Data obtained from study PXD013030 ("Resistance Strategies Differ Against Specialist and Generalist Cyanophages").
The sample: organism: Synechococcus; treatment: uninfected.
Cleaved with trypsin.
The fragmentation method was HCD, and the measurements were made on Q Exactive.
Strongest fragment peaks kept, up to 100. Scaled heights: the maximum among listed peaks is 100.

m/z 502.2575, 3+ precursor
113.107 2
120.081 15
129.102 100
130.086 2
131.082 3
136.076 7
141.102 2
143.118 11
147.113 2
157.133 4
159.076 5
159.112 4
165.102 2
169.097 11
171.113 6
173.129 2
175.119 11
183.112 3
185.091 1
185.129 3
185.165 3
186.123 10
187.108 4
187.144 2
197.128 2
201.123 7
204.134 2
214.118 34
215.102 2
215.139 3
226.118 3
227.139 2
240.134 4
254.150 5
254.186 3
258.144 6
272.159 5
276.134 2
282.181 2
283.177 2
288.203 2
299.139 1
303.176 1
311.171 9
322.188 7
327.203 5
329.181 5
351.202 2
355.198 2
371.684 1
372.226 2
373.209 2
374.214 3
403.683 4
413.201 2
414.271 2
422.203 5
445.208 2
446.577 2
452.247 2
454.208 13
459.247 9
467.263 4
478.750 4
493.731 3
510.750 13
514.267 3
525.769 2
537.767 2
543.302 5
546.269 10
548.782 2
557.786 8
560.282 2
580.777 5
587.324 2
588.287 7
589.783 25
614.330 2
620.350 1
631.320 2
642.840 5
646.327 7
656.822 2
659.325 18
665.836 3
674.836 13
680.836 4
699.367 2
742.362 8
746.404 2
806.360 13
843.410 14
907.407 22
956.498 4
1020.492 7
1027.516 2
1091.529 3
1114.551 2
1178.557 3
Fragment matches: 175.119 is y1, 322.188 is y2, 459.247 is y3, 588.287 is y4, 659.325 is y5, 806.360 is y6, 403.683 is y6++, 907.407 is y7, 454.208 is y7++, 1020.492 is y8, 510.750 is y8++, 1091.529 is y9, 546.269 is y9++, 1178.557 is y10, 589.783 is y10++, 646.327 is y11++, 674.836 is y12++, 214.118 is b2, 327.203 is b3, 742.362 is y6-CH4SO, 371.684 is y6-CH4SO++, 843.410 is y7-CH4SO, 956.498 is y8-CH4SO, 478.750 is y8-CH4SO++, 514.267 is y9-CH4SO++, 557.786 is y10-CH4SO++, 580.777 is y10-H2O++, 614.330 is y11-CH4SO++, 642.840 is y12-CH4SO++, 467.263 is b5-H2O, 656.822 is b12-H2O++, 129.102 is a1, 186.123 is a2, 131.082 is internal-SA-CO, 143.118 is internal-GL-CO, 157.133 is internal-AL-CO, 159.076 is internal-SA, 171.113 is internal-GL, 173.129 is internal-LS-CO, 183.112 is internal-LS-H2O, 185.129 is internal-AL, 187.144 is internal-LT-CO, 197.128 is internal-LT-H2O, 201.123 is internal-LS, 215.139 is internal-LT, 240.134 is internal-GLS-H2O, 254.150 is internal-LSA-H2O, 258.144 is internal-GLS, 272.159 is internal-LSA, 329.181 is internal-GLSA, 373.209 is internal-SALT, 120.081 is immonium F
Interpretation: (cam)-VGLSALTM(ox)AEHFR
Posterior probability: 85%
Could also be: other (15%)
Mods: carbamidomethylation on the N-terminus and oxidation on M8 | Formula: C65H105N19O20S | Mass error: +0.2 ppm | Matched intensity: 79% | Bonds covered: 12 of 12 | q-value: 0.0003 | Neutral mass: 1503.751 Da | Order not shown by the fragments: none